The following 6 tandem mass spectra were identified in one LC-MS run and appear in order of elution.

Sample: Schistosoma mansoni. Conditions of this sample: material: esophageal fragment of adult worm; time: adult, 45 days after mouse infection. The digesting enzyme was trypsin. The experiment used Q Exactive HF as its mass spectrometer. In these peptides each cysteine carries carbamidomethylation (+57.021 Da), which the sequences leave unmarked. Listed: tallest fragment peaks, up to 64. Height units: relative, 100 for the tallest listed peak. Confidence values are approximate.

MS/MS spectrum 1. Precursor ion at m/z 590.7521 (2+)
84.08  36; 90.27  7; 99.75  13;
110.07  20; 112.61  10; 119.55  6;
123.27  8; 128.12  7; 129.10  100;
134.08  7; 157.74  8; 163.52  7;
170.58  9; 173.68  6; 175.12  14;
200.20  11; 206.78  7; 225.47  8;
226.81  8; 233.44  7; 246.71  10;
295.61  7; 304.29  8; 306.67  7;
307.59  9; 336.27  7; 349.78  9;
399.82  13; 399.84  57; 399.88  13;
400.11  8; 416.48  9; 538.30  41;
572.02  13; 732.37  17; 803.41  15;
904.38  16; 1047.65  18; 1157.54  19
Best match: M(ox)DDAGHYTVR
Reliability: 0.90
Not ruled out: nothing close
Ion assignments: [(538.30, "y4"), (110.07, "imm H"), (732.37, "y6"), (803.41, "y7"), (175.12, "y1")]

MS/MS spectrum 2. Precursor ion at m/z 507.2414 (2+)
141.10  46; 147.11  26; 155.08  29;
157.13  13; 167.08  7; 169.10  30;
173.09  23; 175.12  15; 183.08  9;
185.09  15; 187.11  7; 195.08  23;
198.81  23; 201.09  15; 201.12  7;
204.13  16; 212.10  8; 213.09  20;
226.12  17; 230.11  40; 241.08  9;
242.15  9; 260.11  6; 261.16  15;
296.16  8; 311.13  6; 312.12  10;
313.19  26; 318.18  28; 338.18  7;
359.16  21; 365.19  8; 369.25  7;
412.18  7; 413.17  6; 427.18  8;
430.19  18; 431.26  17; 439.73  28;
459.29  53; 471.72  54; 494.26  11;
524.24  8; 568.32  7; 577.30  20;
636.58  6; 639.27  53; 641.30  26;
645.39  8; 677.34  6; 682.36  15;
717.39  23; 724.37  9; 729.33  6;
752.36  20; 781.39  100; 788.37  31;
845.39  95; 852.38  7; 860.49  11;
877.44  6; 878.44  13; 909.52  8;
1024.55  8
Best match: APGFM(ox)SM(ox)LK
Reliability: 0.99
Not ruled out: nothing close
Ion assignments: [(781.39, "y7-CH4SO"), (845.39, "y7"), (471.72, "y8 2+"), (141.10, "a2"), (788.37, "y6"), (169.10, "b2"), (439.73, "y8-CH4SO 2+"), (147.11, "y1"), (641.30, "y5"), (577.30, "y5-CH4SO"), (226.12, "b3"), (878.44, "y8-CH4SO"), (494.26, "y4"), (724.37, "y6-CH4SO")]

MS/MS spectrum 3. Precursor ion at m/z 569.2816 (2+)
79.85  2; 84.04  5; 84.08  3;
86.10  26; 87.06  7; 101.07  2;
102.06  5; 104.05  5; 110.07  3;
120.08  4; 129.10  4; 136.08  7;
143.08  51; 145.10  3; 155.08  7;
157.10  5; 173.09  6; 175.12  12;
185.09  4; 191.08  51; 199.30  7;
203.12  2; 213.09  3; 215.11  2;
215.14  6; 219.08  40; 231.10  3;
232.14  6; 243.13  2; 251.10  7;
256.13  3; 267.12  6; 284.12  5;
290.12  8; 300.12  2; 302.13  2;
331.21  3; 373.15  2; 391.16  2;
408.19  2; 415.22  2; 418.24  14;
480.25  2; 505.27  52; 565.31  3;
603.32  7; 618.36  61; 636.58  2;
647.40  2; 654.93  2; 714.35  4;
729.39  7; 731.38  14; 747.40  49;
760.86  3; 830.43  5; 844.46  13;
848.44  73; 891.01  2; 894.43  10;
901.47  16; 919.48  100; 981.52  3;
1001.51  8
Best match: SMATELSSVGR
Reliability: 0.99
Not ruled out: nothing close
Ion assignments: [(919.48, "y9"), (848.44, "y8"), (618.36, "y6"), (505.27, "y5"), (191.08, "a2"), (747.40, "y7"), (219.08, "b2"), (86.10, "imm L/I"), (901.47, "y9-H2O"), (418.24, "y4"), (175.12, "y1"), (290.12, "b3"), (729.39, "y7-H2O"), (155.08, "internal AT-H2O"), (215.14, "internal EL-CO"), (173.09, "internal AT"), (232.14, "y2"), (102.06, "imm E"), (157.10, "internal VG"), (84.04, "imm E-H2O"), (830.43, "y8-H2O"), (284.12, "internal ATE-H2O"), (104.05, "imm M"), (129.10, "internal VG-CO"), (213.09, "internal TE-H2O"), (331.21, "y3"), (145.10, "internal AT-CO"), (231.10, "internal TE"), (215.11, "y2-NH3"), (302.13, "internal ATE"), (243.13, "internal EL"), (415.22, "internal ATEL"), (391.16, "b4"), (373.15, "b4-H2O")]

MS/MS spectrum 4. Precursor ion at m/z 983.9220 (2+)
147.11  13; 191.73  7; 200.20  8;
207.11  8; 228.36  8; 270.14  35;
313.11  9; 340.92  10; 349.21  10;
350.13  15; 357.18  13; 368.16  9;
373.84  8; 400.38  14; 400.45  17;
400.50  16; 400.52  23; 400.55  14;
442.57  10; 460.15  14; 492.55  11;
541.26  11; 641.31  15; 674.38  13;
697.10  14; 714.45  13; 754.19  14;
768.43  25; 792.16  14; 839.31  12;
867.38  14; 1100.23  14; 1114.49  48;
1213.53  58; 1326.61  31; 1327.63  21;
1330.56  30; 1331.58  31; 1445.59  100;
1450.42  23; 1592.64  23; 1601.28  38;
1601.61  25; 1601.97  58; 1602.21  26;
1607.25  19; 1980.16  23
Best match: SSISFDSETEQDYETTK
Reliability: 0.90
Not ruled out: nothing close
Ion assignments: [(1445.59, "y12"), (1114.49, "y9"), (270.14, "b3-H2O"), (1330.56, "y11"), (1601.61, "b14-NH3"), (1592.64, "y13"), (641.31, "y5"), (350.13, "internal SFD"), (867.38, "y7-NH3"), (147.11, "y1"), (357.18, "b4-H2O"), (349.21, "y3")]

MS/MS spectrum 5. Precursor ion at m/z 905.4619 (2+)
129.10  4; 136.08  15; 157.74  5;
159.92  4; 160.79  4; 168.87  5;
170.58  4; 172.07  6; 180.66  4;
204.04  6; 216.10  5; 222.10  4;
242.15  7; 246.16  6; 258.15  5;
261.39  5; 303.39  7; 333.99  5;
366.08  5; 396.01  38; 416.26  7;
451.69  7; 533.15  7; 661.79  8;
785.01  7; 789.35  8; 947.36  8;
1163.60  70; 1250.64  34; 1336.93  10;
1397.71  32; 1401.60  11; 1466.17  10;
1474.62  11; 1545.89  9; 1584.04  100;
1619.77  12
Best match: GNIQFSPLYTSADAVAR
Reliability: 0.90
Not ruled out: nothing close
Ion assignments: [(1163.60, "y11"), (1250.64, "y12"), (1397.71, "y13"), (136.08, "imm Y"), (242.15, "internal AVA"), (416.26, "y4"), (246.16, "y2"), (172.07, "b2")]

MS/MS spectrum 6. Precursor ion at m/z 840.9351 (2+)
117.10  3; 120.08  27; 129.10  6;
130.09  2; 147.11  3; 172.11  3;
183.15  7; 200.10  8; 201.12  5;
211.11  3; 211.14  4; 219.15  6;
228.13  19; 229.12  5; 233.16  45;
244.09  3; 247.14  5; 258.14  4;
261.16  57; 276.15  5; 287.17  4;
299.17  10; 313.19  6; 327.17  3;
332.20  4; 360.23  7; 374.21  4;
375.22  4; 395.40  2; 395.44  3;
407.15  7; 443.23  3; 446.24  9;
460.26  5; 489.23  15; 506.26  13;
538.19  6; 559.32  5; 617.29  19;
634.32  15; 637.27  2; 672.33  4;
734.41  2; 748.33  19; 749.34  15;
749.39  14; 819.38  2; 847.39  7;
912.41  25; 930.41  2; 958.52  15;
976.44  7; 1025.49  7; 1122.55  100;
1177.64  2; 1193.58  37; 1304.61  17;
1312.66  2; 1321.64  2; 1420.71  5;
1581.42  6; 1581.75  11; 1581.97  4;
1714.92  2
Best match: IFVQAPIYDQMVEK
Reliability: 0.99
Not ruled out: nothing close
Ion assignments: [(1122.55, "y9"), (261.16, "b2"), (233.16, "a2"), (1193.58, "y10"), (120.08, "imm F"), (912.41, "y7"), (228.13, "internal VQ"), (617.29, "y5-NH3"), (748.33, "internal PIYDQM"), (1304.61, "y11-NH3"), (634.32, "y5"), (749.34, "y6"), (489.23, "y4-NH3"), (506.26, "y4"), (299.17, "internal VQA"), (446.24, "internal FVQA"), (200.10, "internal QA"), (183.15, "internal PI-CO"), (407.15, "internal YDQ"), (1025.49, "y8"), (360.23, "b3"), (219.15, "internal FV-CO"), (538.19, "internal YDQM"), (129.10, "y1-H2O"), (201.12, "internal VE-CO"), (247.14, "internal FV"), (1420.71, "y12"), (229.12, "internal VE"), (276.15, "y2"), (559.32, "b5"), (258.14, "y2-H2O"), (211.14, "internal PI"), (374.21, "internal PIY"), (375.22, "y3"), (211.11, "internal VE-H2O"), (147.11, "y1"), (172.11, "internal QA-CO"), (244.09, "internal DQ"), (130.09, "y1-NH3"), (1321.64, "y11")]